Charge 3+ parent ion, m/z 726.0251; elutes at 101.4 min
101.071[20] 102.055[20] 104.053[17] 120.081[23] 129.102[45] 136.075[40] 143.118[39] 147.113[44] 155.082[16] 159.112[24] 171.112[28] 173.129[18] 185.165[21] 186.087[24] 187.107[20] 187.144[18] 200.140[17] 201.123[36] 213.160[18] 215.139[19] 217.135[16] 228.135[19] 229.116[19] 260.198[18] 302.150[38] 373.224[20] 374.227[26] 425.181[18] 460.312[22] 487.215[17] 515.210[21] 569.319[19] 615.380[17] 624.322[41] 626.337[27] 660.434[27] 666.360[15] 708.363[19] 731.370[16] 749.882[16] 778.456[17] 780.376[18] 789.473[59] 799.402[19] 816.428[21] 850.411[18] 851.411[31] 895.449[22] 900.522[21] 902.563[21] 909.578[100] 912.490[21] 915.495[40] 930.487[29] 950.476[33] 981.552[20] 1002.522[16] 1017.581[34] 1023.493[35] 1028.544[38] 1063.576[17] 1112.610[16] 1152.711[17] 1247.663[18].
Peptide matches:
- DGGDGISNLNSEDIESISILK	0.99
Modified residues: none | Mass error: -0.4 ppm | Observed mass: 2175.053 Da
Interpreted peaks: Imm-E 102.06, y_1-H2O 129.10, y_1 147.11, y_3²⁺ 187.14, y_2 260.20, y_4 460.31, a_6 487.22, b_6 515.21, y_6 660.43, y_7 789.47, y_8 902.56, y_19²⁺ 1002.52, y_9 1017.58

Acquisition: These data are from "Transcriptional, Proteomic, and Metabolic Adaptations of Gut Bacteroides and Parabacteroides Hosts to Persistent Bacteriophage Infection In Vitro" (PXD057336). Proteolytic enzyme: trypsin. Run on Orbitrap Exploris 480, fragmented with HCD.